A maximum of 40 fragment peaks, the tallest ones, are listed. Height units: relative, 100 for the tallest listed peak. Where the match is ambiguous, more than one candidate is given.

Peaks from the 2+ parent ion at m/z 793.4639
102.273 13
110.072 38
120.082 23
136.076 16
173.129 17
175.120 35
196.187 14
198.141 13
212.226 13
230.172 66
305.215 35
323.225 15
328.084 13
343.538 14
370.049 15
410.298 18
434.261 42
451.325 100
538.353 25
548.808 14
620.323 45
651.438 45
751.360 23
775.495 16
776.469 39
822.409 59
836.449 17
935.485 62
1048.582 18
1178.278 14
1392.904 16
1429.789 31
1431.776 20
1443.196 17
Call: (+304.21)-EGEMALLSK(+304.21)
Estimated probability: 99%
Molecular formula: C57[13C]14H122N12[15N]4O21S
Calculated monoisotopic mass: 1584.9042 Da
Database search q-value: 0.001
Protein: Family with sequence similarity 184, member A (Fam184a, E9PW83)
Protein positions: 352-360
Protein's organism: Mus musculus
Precursor neutral mass: 1584.913 Da
Order not fixed by the main ion series: G2-E3
Matched peaks: 305.215 (whole tag); 434.261 (b1); 451.325 (y1); 538.353 (y2); 620.323 (b3); 651.438 (y3); 751.360 (b4); 822.409 (b5); 935.485 (b6); 1048.582 (b7)

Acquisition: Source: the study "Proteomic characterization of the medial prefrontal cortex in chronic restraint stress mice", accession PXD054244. Sample from Mus musculus. Sample conditions: material: medial prefrontal cortex. Digestion protease: trypsin. Note that the instrument was Orbitrap Fusion Lumos.